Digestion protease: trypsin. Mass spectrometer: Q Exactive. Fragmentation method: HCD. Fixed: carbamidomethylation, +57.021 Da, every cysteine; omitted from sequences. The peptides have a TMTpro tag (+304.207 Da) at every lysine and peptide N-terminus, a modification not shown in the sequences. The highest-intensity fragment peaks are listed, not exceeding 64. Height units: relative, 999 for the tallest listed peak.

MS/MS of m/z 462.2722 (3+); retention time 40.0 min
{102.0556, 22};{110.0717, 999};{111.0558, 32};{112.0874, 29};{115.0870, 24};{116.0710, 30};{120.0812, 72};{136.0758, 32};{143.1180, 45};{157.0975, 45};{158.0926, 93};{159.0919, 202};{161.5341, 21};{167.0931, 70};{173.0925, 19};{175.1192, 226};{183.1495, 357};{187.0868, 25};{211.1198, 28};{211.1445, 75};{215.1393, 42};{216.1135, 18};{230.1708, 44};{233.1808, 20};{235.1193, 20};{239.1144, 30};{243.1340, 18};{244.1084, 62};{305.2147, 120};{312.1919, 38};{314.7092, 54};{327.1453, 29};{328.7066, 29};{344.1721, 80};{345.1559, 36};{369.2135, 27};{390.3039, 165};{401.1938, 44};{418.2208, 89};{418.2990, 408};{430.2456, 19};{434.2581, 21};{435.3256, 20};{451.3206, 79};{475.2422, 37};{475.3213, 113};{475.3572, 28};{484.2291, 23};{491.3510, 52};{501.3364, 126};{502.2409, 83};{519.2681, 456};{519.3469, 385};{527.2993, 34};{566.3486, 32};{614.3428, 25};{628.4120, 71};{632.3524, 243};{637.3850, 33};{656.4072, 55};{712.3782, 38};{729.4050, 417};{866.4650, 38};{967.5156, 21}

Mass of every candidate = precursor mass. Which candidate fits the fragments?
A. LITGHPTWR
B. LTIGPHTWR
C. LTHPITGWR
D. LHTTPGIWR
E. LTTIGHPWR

C, that is, LTHPITGWR.

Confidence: 0.99
Interpreted peaks: immonium H = 110.0717 | y4 = 519.2681 | y6 = 729.4050 | b1 = 418.2990 | b2 = 519.3469 | int PI-CO = 183.1495 | y5 = 632.3524 | y1 = 175.1192 | immonium W = 159.0919 | a1 = 390.3039 | b2-H2O = 501.3364 | whole tag = 305.2147 | y1-NH3 = 158.0926 | y3 = 418.2208 | y4-NH3 = 502.2409 | y2-NH3 = 344.1721 | int PI = 211.1445 | a3 = 628.4120 | int GW = 244.1084 | b3 = 656.4072 | a2 = 491.3510 | y3-NH3 = 401.1938 | int IT = 215.1393 | y6-NH3 = 712.3782 | int PIT = 312.1919 | y7 = 866.4650 | int TGW = 345.1559 | int TH = 239.1144 | b3++ = 328.7066 | int TGW-H2O = 327.1453 | immonium R-NH3 = 112.0874 | int TH-CO = 211.1198 | int PITG = 369.2135 | y5-H2O = 614.3428 | y8 = 967.5156 | int HP = 235.1193 | int GW-CO = 216.1135